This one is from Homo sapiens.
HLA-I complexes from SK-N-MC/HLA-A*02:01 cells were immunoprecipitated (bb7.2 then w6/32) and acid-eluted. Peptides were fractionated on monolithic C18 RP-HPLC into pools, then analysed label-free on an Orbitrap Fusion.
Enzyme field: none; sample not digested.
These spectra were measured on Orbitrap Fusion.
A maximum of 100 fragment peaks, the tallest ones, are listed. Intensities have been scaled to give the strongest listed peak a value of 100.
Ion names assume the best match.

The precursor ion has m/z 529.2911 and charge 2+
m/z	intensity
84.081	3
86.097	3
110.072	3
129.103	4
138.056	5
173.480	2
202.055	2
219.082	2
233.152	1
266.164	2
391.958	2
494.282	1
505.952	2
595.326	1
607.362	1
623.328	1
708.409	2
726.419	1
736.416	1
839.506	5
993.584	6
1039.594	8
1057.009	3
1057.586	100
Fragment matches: 233.152: y2 +TL | 726.419: y6 | 839.506: y7 +L | 219.082: b2 +AM[Oxidation] | 708.409: y6-H2O | 84.081: imm(K-NH3) | 86.097: imm(L/I) | 110.072: imm(H)
Interpretation: AM[Oxidation]LEVHKTL
Confidence: 0.85
Other contenders: none
Elemental formula: C46H80N12O14S | Precursor mass error: +3.7 ppm | Matched intensity: 12% | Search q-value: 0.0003 | Protein: Kinesin-like protein KIF11 (KIF11, P52732) | Residues: 558-566 | Order taken from the database: A1-M2, E4-K7, T8-L9